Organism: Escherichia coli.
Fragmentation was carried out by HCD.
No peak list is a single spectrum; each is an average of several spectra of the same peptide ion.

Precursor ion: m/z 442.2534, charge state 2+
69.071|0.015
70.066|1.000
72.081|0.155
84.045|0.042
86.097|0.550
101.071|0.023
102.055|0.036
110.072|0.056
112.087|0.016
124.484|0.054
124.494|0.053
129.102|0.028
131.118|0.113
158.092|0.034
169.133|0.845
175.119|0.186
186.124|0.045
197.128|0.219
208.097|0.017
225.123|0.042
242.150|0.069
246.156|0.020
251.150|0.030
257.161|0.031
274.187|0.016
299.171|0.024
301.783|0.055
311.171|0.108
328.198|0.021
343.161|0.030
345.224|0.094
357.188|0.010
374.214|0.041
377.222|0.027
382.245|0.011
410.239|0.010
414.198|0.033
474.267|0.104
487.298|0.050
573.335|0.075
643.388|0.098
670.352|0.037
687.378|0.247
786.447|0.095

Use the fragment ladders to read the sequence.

The precursor m/z of 442.2534 at charge 2+ translates to a neutral mass of 882.492 Da.

y fragments, read from the C-terminus, starting with one water and one proton (19.018):
y1 175.119: +156.101 = R
y2 274.187: +99.068 = V
y3 345.224: +71.037 = A
y4 474.267: +129.043 = E
y5 573.335: +99.068 = V
y6 687.378: +114.043 = N
y7 786.447: +99.069 = V
Between the last y ion and the whole peptide (MH+): 97.05 = P

The b-ion series, read from the N-terminus, with a start of 1.007 (one proton):
b2 197.128: +196.121 = possibly P + V (order not shown)
b3 311.171: +114.043 = N
b4 410.239: +99.068 = V

The matched sequence, PVNVEAVR, has a theoretical mass of 882.492 Da.

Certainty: confident
Peak annotations:
- 70.066: Imm-P
- 72.081: Imm-V
- 84.045: Imm-E-H2O
- 102.055: Imm-E
- 112.087: Imm-R-NH3
- 158.092: y1-NH3
- 169.133: a2
- 175.119: y1
- 197.128: b2
- 257.161: y2-NH3
- 274.187: y2
- 311.171: b3
- 328.198: y3-NH3
- 343.161: internal NVE
- 345.224: y3
- 382.245: a4
- 410.239: b4
- 414.198: internal NVEA
- 474.267: y4
- 573.335: y5
- 670.352: y6-NH3
- 687.378: y6
- 786.447: y7